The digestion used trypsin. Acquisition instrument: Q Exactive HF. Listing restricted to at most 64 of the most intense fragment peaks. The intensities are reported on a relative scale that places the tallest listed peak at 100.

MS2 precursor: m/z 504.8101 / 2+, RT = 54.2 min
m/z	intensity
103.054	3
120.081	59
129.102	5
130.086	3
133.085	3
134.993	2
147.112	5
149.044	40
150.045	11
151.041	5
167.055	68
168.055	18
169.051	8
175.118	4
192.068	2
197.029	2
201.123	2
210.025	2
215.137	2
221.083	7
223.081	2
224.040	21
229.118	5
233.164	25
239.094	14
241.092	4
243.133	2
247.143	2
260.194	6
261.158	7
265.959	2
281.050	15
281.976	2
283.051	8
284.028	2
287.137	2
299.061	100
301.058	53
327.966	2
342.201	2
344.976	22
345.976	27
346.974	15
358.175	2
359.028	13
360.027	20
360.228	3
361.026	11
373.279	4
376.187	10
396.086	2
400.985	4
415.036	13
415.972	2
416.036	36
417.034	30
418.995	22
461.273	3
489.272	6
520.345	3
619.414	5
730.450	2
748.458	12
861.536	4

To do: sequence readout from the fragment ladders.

The precursor, m/z 504.8101 with charge state 2+, has neutral mass 1007.606 Da.

For the y series, read from the C-terminus and start from water plus a proton (19.018):
y1 147.112: +128.094 = K
y2 260.194: +113.082 = L/I
y3 373.279: +113.085 = L/I
y4 520.345: +147.066 = F
y5 619.414: +99.069 = V
y6 748.458: +129.044 = E
y7 861.536: +113.078 = L/I
From the last y ion up to MH+: 147.08 = F

b ions read from the N-terminal end; the starting point is a proton (1.007):
b2 261.158: +260.151 = a gap that could be F + L/I
b4 489.272: +228.114 = a gap that could be D + L/I, or E + V

So the match is FLEVFILK, and its mass works out to 1007.606 Da. Caveat: nothing in these steps tells L from I.

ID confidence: high, 99%
Labelled peaks:
m/z 120.081: imm(F)
m/z 233.164: a2+
m/z 748.458: y6+
m/z 261.158: b2+
m/z 489.272: b4+
m/z 260.194: y2+
m/z 147.112: y1+
m/z 129.102: y1-H2O+
m/z 619.414: y5+
m/z 373.279: y3+
m/z 861.536: y7+
m/z 461.273: a4+
m/z 520.345: y4+
m/z 130.086: y1-NH3+
m/z 730.450: y6-H2O+